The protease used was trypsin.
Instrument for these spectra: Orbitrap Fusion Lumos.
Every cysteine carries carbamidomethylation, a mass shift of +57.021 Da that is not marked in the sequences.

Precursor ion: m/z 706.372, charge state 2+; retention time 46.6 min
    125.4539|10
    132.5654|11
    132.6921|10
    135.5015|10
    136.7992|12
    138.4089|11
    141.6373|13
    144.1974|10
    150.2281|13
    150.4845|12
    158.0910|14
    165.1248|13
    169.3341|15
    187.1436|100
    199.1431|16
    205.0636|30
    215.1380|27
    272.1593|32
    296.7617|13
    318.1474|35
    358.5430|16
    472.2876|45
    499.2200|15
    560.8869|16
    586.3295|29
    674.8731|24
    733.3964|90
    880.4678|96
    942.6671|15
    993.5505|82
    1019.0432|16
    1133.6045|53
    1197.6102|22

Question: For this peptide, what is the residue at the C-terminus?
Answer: Arginine, written R.

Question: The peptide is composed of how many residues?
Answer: Its length is 12 residues.

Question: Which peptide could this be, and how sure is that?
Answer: TLGM(ox)LFFNPSLR
Conf.: almost certain, 99%

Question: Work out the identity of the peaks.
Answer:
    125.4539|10 [?]
    132.5654|11 [?]
    132.6921|10 [?]
    135.5015|10 [?]
    136.7992|12 [?]
    138.4089|11 [?]
    141.6373|13 [?]
    144.1974|10 [?]
    150.2281|13 [?]
    150.4845|12 [?]
    158.0910|14 [y(1)-17]
    165.1248|13 [?]
    169.3341|15 [?]
    187.1436|100 [a(2)]
    199.1431|16 [?]
    205.0636|30 [int(GM(ox))]
    215.1380|27 [b(2)]
    272.1593|32 [b(3)]
    296.7617|13 [?]
    318.1474|35 [int(LGM(ox))]
    358.5430|16 [?]
    472.2876|45 [y(4)]
    499.2200|15 [?]
    560.8869|16 [?]
    586.3295|29 [y(5)]
    674.8731|24 [?]
    733.3964|90 [y(6)]
    880.4678|96 [y(7)]
    942.6671|15 [?]
    993.5505|82 [y(8)]
    1019.0432|16 [?]
    1133.6045|53 [y(10)-64]
    1197.6102|22 [y(10)]

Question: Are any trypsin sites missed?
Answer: No missed cleavages.

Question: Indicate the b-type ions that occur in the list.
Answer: b2 and b3.

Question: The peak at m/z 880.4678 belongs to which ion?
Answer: What appears at m/z 880.4678 is y(7), namely the last 7 residues (FFNPSLR), charge 1+.

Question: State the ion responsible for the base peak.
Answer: The peak at m/z 187.1436 is assigned to a(2), which represents the first 2 residues (TL), charge 1+, minus CO.